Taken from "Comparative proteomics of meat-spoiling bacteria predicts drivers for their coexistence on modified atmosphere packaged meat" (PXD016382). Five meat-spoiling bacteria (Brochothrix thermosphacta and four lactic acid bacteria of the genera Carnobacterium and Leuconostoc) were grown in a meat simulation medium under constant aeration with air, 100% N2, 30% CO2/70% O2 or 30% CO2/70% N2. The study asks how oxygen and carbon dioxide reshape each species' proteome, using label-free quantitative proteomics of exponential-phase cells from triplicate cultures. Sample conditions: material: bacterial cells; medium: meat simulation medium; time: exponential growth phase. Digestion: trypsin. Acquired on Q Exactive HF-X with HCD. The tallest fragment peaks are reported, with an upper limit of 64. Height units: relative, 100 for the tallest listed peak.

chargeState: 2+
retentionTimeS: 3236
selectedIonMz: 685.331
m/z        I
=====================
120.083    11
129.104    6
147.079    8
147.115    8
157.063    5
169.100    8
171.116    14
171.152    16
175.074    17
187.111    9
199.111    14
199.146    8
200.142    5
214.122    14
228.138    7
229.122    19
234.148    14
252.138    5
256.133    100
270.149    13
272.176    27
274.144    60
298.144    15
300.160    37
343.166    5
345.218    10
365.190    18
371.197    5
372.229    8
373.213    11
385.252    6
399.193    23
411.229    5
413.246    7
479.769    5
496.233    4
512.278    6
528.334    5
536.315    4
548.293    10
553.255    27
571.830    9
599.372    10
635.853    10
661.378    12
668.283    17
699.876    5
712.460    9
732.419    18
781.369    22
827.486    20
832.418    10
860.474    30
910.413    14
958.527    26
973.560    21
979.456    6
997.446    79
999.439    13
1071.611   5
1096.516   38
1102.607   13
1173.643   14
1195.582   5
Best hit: SSVVSELDGMMSK (0.99)
Modified residues: none
Share of listed intensity explained: 52%
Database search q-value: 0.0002
From protein: Signal peptide peptidase SppA (sppA, A0A2R7ZZX1)
Taxon: Carnobacterium divergens
Peak annotations: y1 147.115, y2 234.148, y3 365.190, y4 496.233, y5 553.255, y6 668.283, y7 781.369, y8 910.413, y9 997.446, y10 1096.516, y11 1195.582, b2 175.074, b3 274.144, b4 373.213, y1-H2O 129.104, b2-H2O 157.063, b3-H2O 256.133, a2 147.079, a4 345.218, internal SV-H2O 169.100, internal VV-CO 171.152, internal SV 187.111, internal VV 199.146, internal LD 229.122